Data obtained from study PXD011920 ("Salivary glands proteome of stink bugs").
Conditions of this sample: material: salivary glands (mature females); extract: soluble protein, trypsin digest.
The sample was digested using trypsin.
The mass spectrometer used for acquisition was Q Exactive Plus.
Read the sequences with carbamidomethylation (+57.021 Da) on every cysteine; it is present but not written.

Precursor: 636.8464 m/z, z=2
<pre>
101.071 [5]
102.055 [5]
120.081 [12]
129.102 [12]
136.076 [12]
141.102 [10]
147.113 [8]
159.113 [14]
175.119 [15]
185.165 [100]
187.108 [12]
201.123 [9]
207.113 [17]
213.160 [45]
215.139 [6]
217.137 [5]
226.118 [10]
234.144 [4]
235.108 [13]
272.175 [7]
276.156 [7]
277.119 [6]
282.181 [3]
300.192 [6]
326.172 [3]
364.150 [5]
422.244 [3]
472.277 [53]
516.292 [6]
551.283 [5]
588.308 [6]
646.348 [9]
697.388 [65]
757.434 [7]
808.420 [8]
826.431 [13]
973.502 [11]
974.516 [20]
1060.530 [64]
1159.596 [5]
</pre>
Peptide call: no peptide assigned
Observed mass: 1271.678 Da